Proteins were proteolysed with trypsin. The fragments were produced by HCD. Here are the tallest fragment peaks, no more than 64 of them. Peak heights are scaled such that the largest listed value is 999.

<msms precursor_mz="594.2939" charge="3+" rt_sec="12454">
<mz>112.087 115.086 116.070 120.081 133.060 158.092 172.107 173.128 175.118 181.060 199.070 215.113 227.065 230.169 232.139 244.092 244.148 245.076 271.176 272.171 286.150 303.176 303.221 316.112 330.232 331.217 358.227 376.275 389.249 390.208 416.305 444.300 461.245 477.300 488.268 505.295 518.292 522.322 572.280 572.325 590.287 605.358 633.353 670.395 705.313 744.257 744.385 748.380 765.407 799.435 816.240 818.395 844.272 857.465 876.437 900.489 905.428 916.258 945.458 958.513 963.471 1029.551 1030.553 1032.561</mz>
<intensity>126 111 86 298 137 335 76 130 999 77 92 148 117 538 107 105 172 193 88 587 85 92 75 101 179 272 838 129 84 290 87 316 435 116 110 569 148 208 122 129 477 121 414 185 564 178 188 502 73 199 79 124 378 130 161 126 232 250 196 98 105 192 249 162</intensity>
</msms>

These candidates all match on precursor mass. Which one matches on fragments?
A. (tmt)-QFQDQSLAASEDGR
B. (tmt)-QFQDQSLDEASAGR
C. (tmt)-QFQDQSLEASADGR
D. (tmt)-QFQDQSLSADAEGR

The answer is B. In terms of matched b and y ions, the counts are 11 for A, 15 for B, 11 for C and 11 for D.

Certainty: 99%
Fragment matches: 112.087 [immonium R-NH3]; 120.081 [immonium F]; 158.092 [y1-NH3]; 175.118 [y1]; 215.113 [y2-NH3]; 227.065 [internal DE-H2O]; 230.169 [tag ion]; 232.139 [y2]; 244.092 [internal QD]; 245.076 [internal DE]; 286.150 [y3-NH3]; 303.176 [y3]; 316.112 [internal DEA]; 330.232 [a1]; 358.227 [b1]; 390.208 [y4]; 461.245 [y5]; 477.300 [a2]; 488.268 [b2-NH3]; 505.295 [b2]; 572.280 [y6-H2O]; 590.287 [y6]; 605.358 [a3]; 633.353 [b3]; 705.313 [y7]; 748.380 [b4]; 818.395 [y8]; 876.437 [b5]; 905.428 [y9]; 945.458 [b6-H2O]; 963.471 [b6]
Apparently also in the isolation window: (tmt)-TLPEETLR (2+, m/z 594.35): 389.249 [y3]; 444.300 [b2]; 518.292 [y4]; 670.395 [b4]; 744.385 [y6]; 799.435 [b5]; 857.465 [y7]; 900.489 [b6]